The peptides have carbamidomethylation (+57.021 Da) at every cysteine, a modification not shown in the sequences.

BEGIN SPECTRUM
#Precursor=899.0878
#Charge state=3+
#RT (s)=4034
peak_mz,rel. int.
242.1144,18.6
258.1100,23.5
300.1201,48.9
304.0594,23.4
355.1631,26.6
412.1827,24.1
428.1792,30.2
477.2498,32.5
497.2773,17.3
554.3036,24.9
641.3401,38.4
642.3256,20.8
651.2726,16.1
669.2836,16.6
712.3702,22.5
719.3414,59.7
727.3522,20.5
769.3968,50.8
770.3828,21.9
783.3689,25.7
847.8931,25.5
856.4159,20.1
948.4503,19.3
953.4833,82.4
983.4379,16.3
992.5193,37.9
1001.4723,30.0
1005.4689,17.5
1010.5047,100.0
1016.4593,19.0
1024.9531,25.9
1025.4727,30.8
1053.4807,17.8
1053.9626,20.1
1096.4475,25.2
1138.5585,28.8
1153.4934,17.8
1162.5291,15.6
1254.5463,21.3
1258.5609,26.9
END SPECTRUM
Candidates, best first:
  GFSGLQGPP(ox)GSP(ox)GSP(ox)GEQGPSGASGPAGPR (0.35)
  something unlisted (0.65)
Observed mass: 2694.242 Da
Matched peaks: y12 (1010.50), y11 (953.48), y16^2 (719.34), y9 (769.40), internal P(ox)GE (300.12), y7 (641.34), y11^2 (477.25), internal P(ox)GEQ (428.18), b11 (1001.47), y13 (1138.56), b14 (1258.56), internal PP(ox)GS (355.16), y23^2 (1024.95), y19^2 (847.89), y6 (554.30), internal EQGP (412.18), internal EQ (258.11), y8 (712.37), b8-NH3 (727.35), y10 (856.42), y23-NH3^2 (1016.46), internal GPS (242.11), y24^2 (1053.48), y5 (497.28)

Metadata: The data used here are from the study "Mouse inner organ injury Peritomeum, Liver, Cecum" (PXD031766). This sample is of Mus musculus origin. The study asks how internal organs heal injuries, tracing preexisting extracellular matrix labeled with NHS-biotin (EZ-LINK) on the mesothelial surface of peritoneum, liver and cecum. Twenty-four hours after injury at a site distant from the label, labeled matrix from the original patch and from the wound was pulled down and analysed by proteomics to compare organ-specific matrix composition. Experimental condition: strain: C57BL/6J; genotype: wild type; material: peritoneum; site: original labeled patch; treatment: surface matrix labeling with NHS-biotin and distant injury; time: 24 hours post injury; extract: streptavidin pulldown of biotin-labeled matrix. Protease: trypsin. Instrument: Q Exactive HF, HCD.